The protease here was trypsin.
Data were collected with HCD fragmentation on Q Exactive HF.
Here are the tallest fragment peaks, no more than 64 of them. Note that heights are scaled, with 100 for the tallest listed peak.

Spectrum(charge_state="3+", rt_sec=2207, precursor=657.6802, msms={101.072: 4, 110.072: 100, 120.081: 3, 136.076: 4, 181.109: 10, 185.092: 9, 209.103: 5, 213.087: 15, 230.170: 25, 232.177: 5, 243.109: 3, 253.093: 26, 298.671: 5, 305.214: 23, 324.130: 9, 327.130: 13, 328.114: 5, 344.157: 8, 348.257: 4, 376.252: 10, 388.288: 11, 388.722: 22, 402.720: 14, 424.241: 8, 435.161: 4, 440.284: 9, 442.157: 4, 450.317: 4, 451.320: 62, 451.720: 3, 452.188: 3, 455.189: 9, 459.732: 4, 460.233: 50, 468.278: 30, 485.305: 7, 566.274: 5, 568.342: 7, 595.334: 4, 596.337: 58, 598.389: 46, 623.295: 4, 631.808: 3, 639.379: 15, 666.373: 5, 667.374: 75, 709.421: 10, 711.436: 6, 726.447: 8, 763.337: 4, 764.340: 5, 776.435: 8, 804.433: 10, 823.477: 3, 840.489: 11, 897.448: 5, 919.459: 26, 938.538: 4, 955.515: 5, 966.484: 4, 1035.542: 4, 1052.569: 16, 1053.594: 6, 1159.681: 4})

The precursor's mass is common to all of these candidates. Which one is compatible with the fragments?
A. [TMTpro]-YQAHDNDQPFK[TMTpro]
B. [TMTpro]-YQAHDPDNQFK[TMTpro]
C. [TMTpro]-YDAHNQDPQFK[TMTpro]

Option B, [TMTpro]-YQAHDPDNQFK[TMTpro]. How many b and y ions does each candidate match? 11 for A, 15 for B and 6 for C.

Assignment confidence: 99%
Explained peaks:
101.072 imm Q
110.072 imm H
120.081 imm F
136.076 imm Y
181.109 int(AH-28)
185.092 int(DP-28)
209.103 int(AH)
213.087 int(DP)
243.109 int(NQ)
253.093 int(HD)
305.214 whole tag
324.130 int(AHD)
327.130 int(PDN)
328.114 int(DPD)
402.720 b4^2
440.284 a1
442.157 int(DPDN)
451.320 y1
451.720 b5-17^2
452.188 int(QAHD)
455.189 int(PDNQ)
460.233 b5^2
468.278 b1
566.274 b7^2
568.342 a2
596.337 b2
598.389 y2
623.295 b8^2
639.379 a3
667.374 b3
709.421 y3-17
726.447 y3
776.435 a4
804.433 b4
840.489 y4
919.459 b5
955.515 y5
1035.542 y6-17
1052.569 y6